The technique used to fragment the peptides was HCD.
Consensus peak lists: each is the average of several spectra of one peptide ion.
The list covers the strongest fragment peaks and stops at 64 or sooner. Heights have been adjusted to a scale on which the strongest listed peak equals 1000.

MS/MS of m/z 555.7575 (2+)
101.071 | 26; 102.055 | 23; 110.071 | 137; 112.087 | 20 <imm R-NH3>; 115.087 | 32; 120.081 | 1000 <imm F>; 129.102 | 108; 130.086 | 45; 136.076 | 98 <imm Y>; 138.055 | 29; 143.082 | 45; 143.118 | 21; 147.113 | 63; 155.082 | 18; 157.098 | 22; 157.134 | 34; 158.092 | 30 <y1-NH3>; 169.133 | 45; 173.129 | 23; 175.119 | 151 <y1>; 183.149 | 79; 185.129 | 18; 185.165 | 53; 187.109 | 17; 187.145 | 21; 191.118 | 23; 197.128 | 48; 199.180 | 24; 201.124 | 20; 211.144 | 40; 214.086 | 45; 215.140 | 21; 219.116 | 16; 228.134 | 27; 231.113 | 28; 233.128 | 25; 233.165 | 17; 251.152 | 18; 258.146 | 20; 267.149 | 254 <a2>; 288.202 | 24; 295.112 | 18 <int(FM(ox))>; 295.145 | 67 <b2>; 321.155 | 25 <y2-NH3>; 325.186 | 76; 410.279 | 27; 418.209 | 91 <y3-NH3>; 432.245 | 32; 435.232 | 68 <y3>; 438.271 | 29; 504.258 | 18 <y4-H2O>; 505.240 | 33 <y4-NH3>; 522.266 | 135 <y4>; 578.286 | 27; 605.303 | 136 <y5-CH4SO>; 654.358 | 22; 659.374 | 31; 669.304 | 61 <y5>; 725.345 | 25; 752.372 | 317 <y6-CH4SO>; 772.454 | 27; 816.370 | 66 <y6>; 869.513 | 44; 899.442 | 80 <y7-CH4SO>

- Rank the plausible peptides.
  * FFFM(ox)SPYR (0.99)